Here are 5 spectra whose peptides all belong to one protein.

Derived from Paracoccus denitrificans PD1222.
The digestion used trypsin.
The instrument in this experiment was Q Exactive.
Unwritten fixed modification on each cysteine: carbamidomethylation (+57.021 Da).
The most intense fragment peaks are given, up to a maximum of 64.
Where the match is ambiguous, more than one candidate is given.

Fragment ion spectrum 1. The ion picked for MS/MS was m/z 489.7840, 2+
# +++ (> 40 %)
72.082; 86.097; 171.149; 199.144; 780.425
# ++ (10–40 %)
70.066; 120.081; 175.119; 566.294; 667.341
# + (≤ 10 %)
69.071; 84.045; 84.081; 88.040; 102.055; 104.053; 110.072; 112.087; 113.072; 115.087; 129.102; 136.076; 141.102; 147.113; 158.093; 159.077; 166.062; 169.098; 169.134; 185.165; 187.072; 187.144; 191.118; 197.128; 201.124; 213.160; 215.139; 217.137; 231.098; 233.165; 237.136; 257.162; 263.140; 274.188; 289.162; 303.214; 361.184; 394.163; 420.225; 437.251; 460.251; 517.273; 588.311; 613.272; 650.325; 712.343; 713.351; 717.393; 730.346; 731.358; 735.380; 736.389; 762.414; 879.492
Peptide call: VVITEYVR
Estimated probability: 99%
Peak identities:
y1 +R: 175.119
y2 +V: 274.188
y3 +Y: 437.251
y4 +E: 566.294
y5 +T: 667.341
y6 +I: 780.425
y7 +V: 879.492
b2 +VV: 199.144
y1-NH3: 158.093
y2-NH3: 257.162
y3-NH3: 420.225
y6-H2O: 762.414
a2: 171.149
int(VI-CO): 185.165
int(IT-CO): 187.144
int(IT-H2O): 197.128
int(VI): 213.160
int(IT): 215.139
int(TE): 231.098
int(YV): 263.140
int(TEY): 394.163
Imm-V: 72.082
Imm-E-H2O: 84.045
Imm-L/I: 86.097
Imm-E: 102.055
Imm-R-NH3: 112.087
Imm-Y: 136.076

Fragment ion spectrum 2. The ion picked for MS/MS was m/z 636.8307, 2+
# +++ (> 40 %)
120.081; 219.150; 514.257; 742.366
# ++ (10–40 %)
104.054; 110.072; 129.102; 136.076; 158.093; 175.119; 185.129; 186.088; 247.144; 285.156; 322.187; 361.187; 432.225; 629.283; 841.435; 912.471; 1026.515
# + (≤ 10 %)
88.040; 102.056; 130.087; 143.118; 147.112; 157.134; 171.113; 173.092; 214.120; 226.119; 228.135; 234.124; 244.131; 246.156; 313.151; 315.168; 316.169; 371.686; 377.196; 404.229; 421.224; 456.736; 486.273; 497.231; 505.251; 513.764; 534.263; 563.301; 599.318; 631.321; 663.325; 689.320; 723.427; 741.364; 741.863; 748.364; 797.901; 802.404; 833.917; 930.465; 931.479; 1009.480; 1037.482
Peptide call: FVNAVLDHMAR
Estimated probability: 99%
Peak identities:
y1 +R: 175.119
y2 +A: 246.156
y3 +M: 377.196
y4 +H: 514.257
y5 +D: 629.283
y6 +L: 742.366
y6^2: 371.686
y7 +V: 841.435
y7^2: 421.224
y8 +A: 912.471
y8^2: 456.736
y9 +N: 1026.515
y9^2: 513.764
y10^2 +V: 563.301
b2 +FV: 247.144
b3 +N: 361.187
b4 +A: 432.225
y1-NH3: 158.093
y4-NH3: 497.231
b9-H2O^2: 505.251
a2: 219.150
a4: 404.229
int(AV-CO): 143.118
int(AV): 171.113
int(NA): 186.088
int(VN): 214.120
int(VNA): 285.156
Imm-D: 88.040
Imm-M: 104.054
Imm-H: 110.072
Imm-F: 120.081

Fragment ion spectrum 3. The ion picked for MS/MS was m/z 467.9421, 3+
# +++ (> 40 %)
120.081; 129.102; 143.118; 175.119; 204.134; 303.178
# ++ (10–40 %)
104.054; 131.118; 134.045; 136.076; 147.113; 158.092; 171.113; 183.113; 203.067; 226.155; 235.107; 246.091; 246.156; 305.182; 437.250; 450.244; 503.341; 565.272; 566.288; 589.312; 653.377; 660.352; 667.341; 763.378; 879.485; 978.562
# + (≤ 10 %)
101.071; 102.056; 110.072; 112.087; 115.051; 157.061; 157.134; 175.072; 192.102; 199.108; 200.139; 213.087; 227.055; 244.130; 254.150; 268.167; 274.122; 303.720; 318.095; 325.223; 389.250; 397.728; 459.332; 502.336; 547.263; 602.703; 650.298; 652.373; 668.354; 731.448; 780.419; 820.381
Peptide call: TPPKVVITEYVR
Estimated probability: 99%
Peak identities:
y1 +R: 175.119
y3 +YV: 437.250
y4 +E: 566.288
y5 +T: 667.341
y6 +I: 780.419
y7 +V: 879.485
y8 +V: 978.562
b2 +TP: 199.108
y1-NH3: 158.092
a2: 171.113
a3: 268.167
int(PKV): 325.223
Imm-E: 102.056
Imm-R-NH3: 112.087
Imm-Y: 136.076

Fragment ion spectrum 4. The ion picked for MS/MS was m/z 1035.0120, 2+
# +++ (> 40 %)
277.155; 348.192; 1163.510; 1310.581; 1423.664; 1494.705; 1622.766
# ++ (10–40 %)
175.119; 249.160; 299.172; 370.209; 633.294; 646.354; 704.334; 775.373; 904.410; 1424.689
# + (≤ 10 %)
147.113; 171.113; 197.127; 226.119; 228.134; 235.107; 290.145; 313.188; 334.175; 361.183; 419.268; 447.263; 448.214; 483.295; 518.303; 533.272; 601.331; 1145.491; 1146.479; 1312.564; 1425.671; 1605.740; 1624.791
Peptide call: LYAVQALFQMEAAGQSADR
Estimated probability: 99%
Peak identities:
y1 +R: 175.119
y2 +D: 290.145
y3 +A: 361.183
y4 +S: 448.214
y6 +GQ: 633.294
y7 +A: 704.334
y8 +A: 775.373
y9 +E: 904.410
y11 +QM: 1163.510
y12 +F: 1310.581
y13 +L: 1423.664
y14 +A: 1494.705
y15 +Q: 1622.766
b2 +LY: 277.155
b3 +A: 348.192
b4 +V: 447.263
b6 +QA: 646.354
y11-H2O: 1145.491
y11-NH3: 1146.479
y15-NH3: 1605.740
a2: 249.160
a4: 419.268
int(AV): 171.113
int(VQ): 228.134
int(YA): 235.107
int(AVQ): 299.172
int(QAL): 313.188
int(YAV): 334.175
int(AVQA): 370.209

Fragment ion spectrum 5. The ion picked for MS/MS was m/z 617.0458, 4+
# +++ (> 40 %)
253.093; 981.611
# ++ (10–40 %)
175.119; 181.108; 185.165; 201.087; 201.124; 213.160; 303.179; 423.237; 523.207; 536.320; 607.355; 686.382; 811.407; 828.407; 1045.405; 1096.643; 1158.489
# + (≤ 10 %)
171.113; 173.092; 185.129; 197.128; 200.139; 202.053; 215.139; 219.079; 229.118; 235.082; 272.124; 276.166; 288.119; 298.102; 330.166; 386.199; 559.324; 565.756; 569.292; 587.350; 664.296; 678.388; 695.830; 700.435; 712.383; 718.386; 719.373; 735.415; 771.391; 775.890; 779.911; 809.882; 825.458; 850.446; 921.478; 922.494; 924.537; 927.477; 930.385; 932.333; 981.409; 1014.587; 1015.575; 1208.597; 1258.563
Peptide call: IGREDEDDDIVSAEADQALFTR
Estimated probability: 90%
Peak identities:
y1 +R: 175.119
y2 +T: 276.166
y3 +F: 423.237
y4 +L: 536.320
y5 +A: 607.355
y6 +Q: 735.415
y7 +D: 850.446
y8 +A: 921.478
y11 +SAE: 1208.597
b2 +IG: 171.113
b8: 930.385
b9 +D: 1045.405
b9^2: 523.207
b10 +I: 1158.489
y6-NH3: 718.386
b12-NH3^2: 664.296
int(AEA): 272.124
int(SAE): 288.119
Likely also present: HDPALLAVLER (2+), giving b2 253.093, y5 587.350, y6 700.435, y9 981.611, y10 1096.643

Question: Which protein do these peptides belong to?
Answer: Transcription antitermination protein NusB (nusB, A1B2A9).

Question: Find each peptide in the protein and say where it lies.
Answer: LYAVQALFQMEAAGQSADR (26-44), IGREDEDDDIVSAEADQALFTR (54-75), TPPKVVITEYVR (124-135), VVITEYVR (128-135), FVNAVLDHMAR (149-159).

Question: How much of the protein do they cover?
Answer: covered=64; length=166 residues; coverage=39%